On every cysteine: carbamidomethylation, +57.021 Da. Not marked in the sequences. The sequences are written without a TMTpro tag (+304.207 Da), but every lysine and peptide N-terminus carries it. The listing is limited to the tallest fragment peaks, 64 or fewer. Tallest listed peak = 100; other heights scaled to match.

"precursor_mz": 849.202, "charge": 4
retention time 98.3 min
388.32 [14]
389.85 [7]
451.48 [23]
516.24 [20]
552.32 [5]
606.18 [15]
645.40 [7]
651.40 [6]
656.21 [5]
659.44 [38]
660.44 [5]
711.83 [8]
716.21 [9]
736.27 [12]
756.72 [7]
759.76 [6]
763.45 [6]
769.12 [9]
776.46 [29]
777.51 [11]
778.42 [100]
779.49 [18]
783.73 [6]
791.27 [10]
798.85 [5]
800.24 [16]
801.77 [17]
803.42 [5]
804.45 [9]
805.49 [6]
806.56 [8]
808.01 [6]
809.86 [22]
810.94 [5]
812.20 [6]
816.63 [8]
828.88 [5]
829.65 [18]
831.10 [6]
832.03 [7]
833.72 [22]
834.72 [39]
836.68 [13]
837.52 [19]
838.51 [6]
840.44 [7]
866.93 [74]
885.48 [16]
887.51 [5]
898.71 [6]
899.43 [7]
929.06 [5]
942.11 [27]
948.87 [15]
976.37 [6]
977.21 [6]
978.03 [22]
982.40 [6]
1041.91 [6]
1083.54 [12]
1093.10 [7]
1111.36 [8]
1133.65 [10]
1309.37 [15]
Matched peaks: y(1) +K 451.48; y(4) +PTE 778.42; y(4)(2+) 389.85; y(5)(2+) +K 606.18; b(3) +LQI 659.44; b(13)(2+) 885.48; b(14)(2+) +L 942.11; b(16)(2+) +AE 1041.91; b(13)-H3PO4(2+) 836.68; b(17)-H2O(2+) 1083.54; b(3)+i 660.44; y(4)+i 779.49
Call: LQIPGDTDSS[Phospho]EIELAETKPTEK
Confidence: low, 40%
Other candidates: LQIPGDTDS[Phospho]SEIELAETKPTEK (very low, 30%); LQIPGDT[Phospho]DSSEIELAETKPTEK (very low, 15%)
The peaks do not settle the modification site.
Protein match: Solute carrier organic anion transporter family member 1A6 (Slco1a6, Q99J94); Position in protein: 626-647; Observed mass: 3392.779 Da

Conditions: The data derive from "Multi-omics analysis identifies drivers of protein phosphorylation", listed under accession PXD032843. Sample: Mus musculus. Experimental condition: strain: Collaborative Cross strains (mixed in multiplex); material: kidney; treatment: fasted 6 hours; extract: Fe-NTA phosphopeptide enrichment; multiplexed samples: male and female mice of 58 Collaborative Cross strains plus pooled reference. The peptides result from digestion with trypsin. The method of fragmentation was CID. Fragments were measured at unit resolution, so match them within 0.5 m/z.